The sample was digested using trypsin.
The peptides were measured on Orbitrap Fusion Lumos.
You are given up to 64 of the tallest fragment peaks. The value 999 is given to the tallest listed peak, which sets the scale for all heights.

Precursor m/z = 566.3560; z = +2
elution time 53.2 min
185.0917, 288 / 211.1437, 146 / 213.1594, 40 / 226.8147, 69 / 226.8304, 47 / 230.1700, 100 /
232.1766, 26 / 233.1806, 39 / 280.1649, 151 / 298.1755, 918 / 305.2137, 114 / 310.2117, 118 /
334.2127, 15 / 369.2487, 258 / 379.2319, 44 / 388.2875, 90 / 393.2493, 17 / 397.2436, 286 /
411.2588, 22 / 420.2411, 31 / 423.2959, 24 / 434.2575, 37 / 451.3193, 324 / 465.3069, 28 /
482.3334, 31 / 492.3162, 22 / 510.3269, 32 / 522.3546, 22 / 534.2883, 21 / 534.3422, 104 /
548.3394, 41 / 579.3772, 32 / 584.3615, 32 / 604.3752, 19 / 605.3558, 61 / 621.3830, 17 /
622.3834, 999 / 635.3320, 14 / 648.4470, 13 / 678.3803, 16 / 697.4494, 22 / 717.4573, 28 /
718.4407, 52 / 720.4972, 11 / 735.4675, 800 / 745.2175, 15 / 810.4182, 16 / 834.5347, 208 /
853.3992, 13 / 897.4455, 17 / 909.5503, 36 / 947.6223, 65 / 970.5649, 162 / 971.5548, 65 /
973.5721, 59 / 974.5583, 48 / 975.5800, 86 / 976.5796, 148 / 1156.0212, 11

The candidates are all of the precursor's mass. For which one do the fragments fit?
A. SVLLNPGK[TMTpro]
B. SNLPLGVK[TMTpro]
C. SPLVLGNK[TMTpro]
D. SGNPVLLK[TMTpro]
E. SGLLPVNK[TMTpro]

Choose C, SPLVLGNK[TMTpro]. The number of matched b and y ions is 1 for A, 2 for B, 9 for C, 1 for D and 1 for E.

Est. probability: 99%
Matched peaks:
185.0917 → b2
211.1437 → internal-PL
213.1594 → internal-LV
280.1649 → b3-H2O
298.1755 → b3
305.2137 → intact tag
310.2117 → internal-PLV
369.2487 → a4
379.2319 → b4-H2O
397.2436 → b4
423.2959 → internal-PLVL
451.3193 → y1
482.3334 → a5
492.3162 → b5-H2O
510.3269 → b5
548.3394 → y2-NH3
604.3752 → y3-H2O
605.3558 → y3-NH3
622.3834 → y3
717.4573 → y4-H2O
718.4407 → y4-NH3
735.4675 → y4
834.5347 → y5
947.6223 → y6